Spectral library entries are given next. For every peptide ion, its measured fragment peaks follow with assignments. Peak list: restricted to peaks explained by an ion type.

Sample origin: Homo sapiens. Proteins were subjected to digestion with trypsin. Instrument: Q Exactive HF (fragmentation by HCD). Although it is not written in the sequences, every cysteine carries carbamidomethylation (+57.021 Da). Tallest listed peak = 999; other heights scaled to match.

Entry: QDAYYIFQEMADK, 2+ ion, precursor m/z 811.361
120.081|302 imm(F), 129.102|226 y1-H2O,
130.086|168 y1-NH3, 136.075|999 imm(Y),
147.112|205 y1, 226.081|195 b2-H2O,
244.092|502 b2, 297.118|186 b3-H2O,
315.130|421 b3, 333.174|181 y3,
460.182|143 b4-H2O, 461.166|272 b4-NH3,
464.218|329 y4, 478.194|163 b4,
593.260|207 y5, 868.382|535 y7,
981.477|215 y8, 1144.524|378 y9
Estimated probability: 99%

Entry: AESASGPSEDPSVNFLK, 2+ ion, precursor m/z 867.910
129.102|83 y1-H2O, 130.087|120 y1-NH3,
131.081|72 internal SA-CO, 147.112|99 y1,
155.082|73 internal GP, 157.097|75 internal PS-CO,
159.076|152 internal SA, 173.092|205 a2,
185.092|89 internal PS, 201.087|427 b2,
228.098|93 internal SAS-H2O, 242.114|86 internal SGP,
246.108|93 internal SAS, 260.196|86 y2,
270.108|448 b3-H2O, 288.119|305 b3,
313.152|96 internal ASGP, 341.146|218 b4-H2O,
521.309|297 y4, 545.274|75 internal PSVNF,
616.806|172 y11^2, 804.461|999 y7,
919.491|259 y8, 1048.527|98 y9,
1135.557|140 y10, 1232.616|442 y11,
1289.637|380 y12, 1376.661|209 y13
Estimated probability: 99%

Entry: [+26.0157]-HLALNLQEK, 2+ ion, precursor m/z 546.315
110.072|506 imm(H), 129.102|701 y1-H2O,
136.087|667 a1, 147.113|333 y1,
164.082|999 b1, 249.170|259 a2,
258.145|337 y2-H2O, 277.166|797 b2,
348.203|386 b3, 575.326|486 b5,
815.460|647 y7
Estimated probability: 85%

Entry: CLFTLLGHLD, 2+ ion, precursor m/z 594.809
110.072|141 imm(H), 120.081|192 imm(F),
133.043|94 a1, 195.087|86 internal GH,
246.127|999 a2, 251.149|70 internal HL,
274.121|302 b2, 308.172|143 internal LGH,
384.186|133 y3, 421.188|92 b3,
441.208|138 y4, 554.289|114 y5,
768.419|122 y7, 915.492|173 y8
Estimated probability: 99%